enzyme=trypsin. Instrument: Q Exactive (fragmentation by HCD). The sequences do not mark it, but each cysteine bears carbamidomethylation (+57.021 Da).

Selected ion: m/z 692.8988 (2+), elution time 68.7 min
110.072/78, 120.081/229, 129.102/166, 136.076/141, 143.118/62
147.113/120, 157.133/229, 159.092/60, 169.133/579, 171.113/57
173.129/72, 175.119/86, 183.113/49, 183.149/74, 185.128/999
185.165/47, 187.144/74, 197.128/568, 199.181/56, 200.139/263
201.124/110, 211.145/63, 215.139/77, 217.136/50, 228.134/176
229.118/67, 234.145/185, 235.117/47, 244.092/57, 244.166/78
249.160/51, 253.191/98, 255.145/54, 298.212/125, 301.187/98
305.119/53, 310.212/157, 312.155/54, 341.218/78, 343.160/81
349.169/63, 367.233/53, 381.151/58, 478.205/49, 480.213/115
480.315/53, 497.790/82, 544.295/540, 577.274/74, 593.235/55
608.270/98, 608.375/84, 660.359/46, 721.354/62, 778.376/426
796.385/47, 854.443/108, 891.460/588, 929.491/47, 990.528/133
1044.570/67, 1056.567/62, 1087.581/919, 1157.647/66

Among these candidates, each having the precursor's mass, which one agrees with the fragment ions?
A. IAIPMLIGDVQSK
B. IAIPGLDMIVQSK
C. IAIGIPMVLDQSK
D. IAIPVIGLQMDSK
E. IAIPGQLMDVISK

Choice D, IAIPVIGLQMDSK. Counting the matched b and y ions gives 7 for A, 7 for B, 6 for C, 13 for D and 7 for E.

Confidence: near certain, 99%
Peak assignments: y1+ 147.113 | y2+ 234.145 | y3+ 349.169 | y4+ 480.213 | y5+ 608.270 | y6+ 721.354 | y7+ 778.376 | y8+ 891.460 | y9+ 990.528 | y10+ 1087.581 | y10++ 544.295 | b2+ 185.128 | b3+ 298.212 | y1-H2O+ 129.102 | a2+ 157.133 | int. IG-CO 143.118 | int. PV-CO 169.133 | int. IG 171.113 | int. IP-CO 183.149 | int. PV 197.128 | int. IP 211.145 | int. IPV 310.212 | int. PVIG 367.233 | int. PVIGL 480.315 | int. PVIGLQ 608.375